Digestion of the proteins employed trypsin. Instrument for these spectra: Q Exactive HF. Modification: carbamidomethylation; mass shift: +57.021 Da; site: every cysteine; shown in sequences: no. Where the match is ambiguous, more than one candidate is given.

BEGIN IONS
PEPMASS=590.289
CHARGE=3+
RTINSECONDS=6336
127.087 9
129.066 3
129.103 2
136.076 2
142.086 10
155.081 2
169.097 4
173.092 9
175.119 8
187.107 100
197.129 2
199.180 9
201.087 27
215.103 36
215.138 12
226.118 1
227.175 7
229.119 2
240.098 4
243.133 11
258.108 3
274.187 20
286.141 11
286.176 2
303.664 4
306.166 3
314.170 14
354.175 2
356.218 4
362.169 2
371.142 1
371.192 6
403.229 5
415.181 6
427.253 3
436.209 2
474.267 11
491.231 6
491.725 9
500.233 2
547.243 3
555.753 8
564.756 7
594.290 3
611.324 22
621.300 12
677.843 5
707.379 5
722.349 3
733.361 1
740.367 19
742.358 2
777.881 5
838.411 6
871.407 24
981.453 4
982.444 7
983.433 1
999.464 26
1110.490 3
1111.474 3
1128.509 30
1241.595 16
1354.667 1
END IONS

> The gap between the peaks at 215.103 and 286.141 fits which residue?
The gap equals 71.038 and corresponds to alanine (A), which has a residue mass of 71.037.

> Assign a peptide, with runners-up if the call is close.
DVAEILEQMEHAEVR - 0.99

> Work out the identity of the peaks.
a2 at 187.107; b2 at 215.103; y9 at 1128.509; AE internal at 201.087; y8 at 999.464; y7 at 871.407; y5 at 611.324; y2 at 274.187; y6 at 740.367; y10 at 1241.595; AEI internal at 314.170; y10²⁺ at 621.300; EI-CO internal at 215.138; EI internal at 243.133; y4 at 474.267; b3 at 286.141; y8-NH3²⁺ at 491.725; IL-CO internal at 199.180; AE-CO internal at 173.092; y1 at 175.119; y9-H2O²⁺ at 555.753; y8-NH3 at 982.444; IL internal at 227.175; y9²⁺ at 564.756; b4 at 415.181; y8-H2O²⁺ at 491.231; LEQ internal at 371.192; y3 at 403.229; y11²⁺ at 677.843; y13²⁺ at 777.881; y8-H2O at 981.453; EIL internal at 356.218; EQ-H2O internal at 240.098; EQ internal at 258.108; y9-NH3 at 1111.474; y9-H2O at 1110.490; y6-H2O at 722.349; y5²⁺ at 306.166; AEIL internal at 427.253; y7²⁺ at 436.209; y12²⁺ at 742.358; EV internal at 229.119; y8²⁺ at 500.233; y12-H2O²⁺ at 733.361; y11 at 1354.667

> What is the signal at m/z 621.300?
You are looking at y10²⁺ at m/z 621.300, which corresponds to the last 10 residues (LEQMEHAEVR), charge 2+.

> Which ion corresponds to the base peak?
m/z 187.107 represents a2, namely the first 2 residues (DV), charge 1+, minus CO.

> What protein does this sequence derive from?
Polyribonucleotide nucleotidyltransferase (pnp, Q8DWB2), residues 295 to 309.